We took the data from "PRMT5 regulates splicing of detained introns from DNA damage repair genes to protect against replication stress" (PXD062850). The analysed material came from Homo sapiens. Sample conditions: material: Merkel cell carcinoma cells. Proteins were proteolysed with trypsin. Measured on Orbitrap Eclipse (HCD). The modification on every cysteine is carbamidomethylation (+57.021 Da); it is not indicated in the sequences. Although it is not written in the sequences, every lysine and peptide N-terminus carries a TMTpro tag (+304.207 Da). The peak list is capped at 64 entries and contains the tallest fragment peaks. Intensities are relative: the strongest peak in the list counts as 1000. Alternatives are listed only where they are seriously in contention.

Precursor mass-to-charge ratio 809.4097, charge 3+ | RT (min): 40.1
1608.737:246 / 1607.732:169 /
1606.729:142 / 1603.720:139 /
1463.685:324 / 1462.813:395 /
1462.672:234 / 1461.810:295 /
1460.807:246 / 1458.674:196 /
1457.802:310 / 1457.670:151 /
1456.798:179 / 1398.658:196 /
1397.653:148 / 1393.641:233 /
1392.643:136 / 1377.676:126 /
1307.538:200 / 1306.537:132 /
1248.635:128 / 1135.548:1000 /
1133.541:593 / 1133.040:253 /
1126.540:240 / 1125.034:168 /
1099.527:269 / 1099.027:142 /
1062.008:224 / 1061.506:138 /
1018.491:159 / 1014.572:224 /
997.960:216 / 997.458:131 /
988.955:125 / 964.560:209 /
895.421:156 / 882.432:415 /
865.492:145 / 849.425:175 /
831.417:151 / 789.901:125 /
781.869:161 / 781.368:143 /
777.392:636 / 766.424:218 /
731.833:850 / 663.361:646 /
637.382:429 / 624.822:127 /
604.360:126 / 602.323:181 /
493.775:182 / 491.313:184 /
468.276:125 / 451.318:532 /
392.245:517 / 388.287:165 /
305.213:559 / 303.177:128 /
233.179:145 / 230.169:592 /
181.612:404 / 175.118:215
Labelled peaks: whole tag = 305.213 | b1 = 392.245 | y1 = 451.318 | b2 = 491.313 | y8^2 = 624.822 | y3 = 637.382 | b4 = 663.361 | y4 = 766.424 | b6-H2O = 831.417 | b6 = 849.425 | y5 = 865.492 | y13^2 = 882.432 | y6 = 964.560 | y8 = 1248.635 | y9 = 1377.676
Shortlist:
1. SVGDGETVEFDVVEGEK, carrying a sodium ion in place of a proton (+21.982 Da) at an undetermined site (confidence 0.90)